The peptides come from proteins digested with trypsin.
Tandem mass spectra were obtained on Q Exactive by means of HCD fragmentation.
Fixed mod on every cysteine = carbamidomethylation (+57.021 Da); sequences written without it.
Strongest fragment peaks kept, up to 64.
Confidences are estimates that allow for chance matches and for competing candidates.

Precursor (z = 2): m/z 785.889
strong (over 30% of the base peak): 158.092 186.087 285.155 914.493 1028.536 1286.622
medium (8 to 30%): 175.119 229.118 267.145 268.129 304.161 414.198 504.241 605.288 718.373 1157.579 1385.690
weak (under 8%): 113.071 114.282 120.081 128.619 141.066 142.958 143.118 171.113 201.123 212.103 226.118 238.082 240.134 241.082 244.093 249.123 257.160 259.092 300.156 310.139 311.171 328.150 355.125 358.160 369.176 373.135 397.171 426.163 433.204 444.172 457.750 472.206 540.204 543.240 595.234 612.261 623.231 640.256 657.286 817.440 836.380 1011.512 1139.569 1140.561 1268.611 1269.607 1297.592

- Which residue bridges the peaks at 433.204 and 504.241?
  The interval measures 71.037 and matches alanine (A), residue mass 71.037.

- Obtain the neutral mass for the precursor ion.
  1569.763 Da [(m/z − 1.00728) × 2].

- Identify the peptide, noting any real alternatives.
  1. NAVEENPVLTAEER - 0.99

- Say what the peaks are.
  internal-AV-CO at 143.118, a(2) at 158.092, internal-AV at 171.113, y(1) at 175.119, b(2) at 186.087, internal-VE-CO at 201.123, internal-NP at 212.103, internal-VE at 229.118, internal-EE-H2O at 241.082, internal-EN at 244.093, a(3) at 257.160, internal-EE at 259.092, b(3)-H2O at 267.145, b(3)-NH3 at 268.129, b(3) at 285.155, internal-AVE at 300.156, y(2) at 304.161, internal-NPV at 311.171, internal-EEN-H2O at 355.125, internal-VEE at 358.160, internal-EEN at 373.135, b(4)-NH3 at 397.171, b(4) at 414.198, y(3) at 433.204, y(8)^2+ at 457.750, internal-VEEN at 472.206, y(4) at 504.241, b(5) at 543.240, y(5) at 605.288, b(6)-NH3 at 640.256, b(6) at 657.286, y(6) at 718.373, y(7) at 817.440, b(8)-NH3 at 836.380, y(8) at 914.493, y(9)-NH3 at 1011.512, y(9) at 1028.536, y(10)-H2O at 1139.569, y(10)-NH3 at 1140.561, y(10) at 1157.579, y(11)-H2O at 1268.611, y(11)-H2O iso1 at 1269.607, y(11) at 1286.622, y(12) at 1385.690

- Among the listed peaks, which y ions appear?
  y1, y2, y3, y4, y5, y6, y7, y8, y9, y10, y11 and y12.